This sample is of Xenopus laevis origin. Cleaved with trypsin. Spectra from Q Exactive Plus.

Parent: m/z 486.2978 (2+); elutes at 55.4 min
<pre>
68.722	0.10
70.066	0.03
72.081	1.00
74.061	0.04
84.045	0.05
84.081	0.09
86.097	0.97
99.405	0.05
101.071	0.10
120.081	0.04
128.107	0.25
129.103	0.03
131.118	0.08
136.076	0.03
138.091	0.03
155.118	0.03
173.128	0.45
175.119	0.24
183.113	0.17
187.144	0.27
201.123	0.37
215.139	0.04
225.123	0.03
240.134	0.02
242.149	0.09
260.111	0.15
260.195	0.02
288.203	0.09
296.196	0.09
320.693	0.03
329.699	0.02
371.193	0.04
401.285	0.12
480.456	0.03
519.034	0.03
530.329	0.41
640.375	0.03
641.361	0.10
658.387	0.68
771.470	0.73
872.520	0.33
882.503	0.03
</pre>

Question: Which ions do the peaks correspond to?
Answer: y1 +R at 175.119 | y2 +L at 288.203 | y3 +L at 401.285 | y4 +E at 530.329 | y5 +Q at 658.387 | y5^2 at 329.699 | y6 +L at 771.470 | y7 +T at 872.520 | b2 +VT at 201.123 | y5-H2O at 640.375 | y5-NH3 at 641.361 | y5-H2O^2 at 320.693 | b2-H2O at 183.113 | b3-H2O at 296.196 | a2 at 173.128 | int. TL-CO at 187.144 | int. TL at 215.139 | int. LQ at 242.149 | int. LQE at 371.193 | V immonium at 72.081 | T immonium at 74.061 | E-H2O immonium at 84.045 | L/I immonium at 86.097 | Q immonium at 101.071

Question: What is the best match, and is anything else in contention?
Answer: VTLQELLR
Probability: 99%
Competing matches: n/a

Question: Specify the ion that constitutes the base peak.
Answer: Identity of m/z 72.081: V immonium - the immonium ion of valine.

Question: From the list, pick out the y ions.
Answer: y1, y2, y3, y4, y5, y6 and y7.

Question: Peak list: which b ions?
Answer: b2.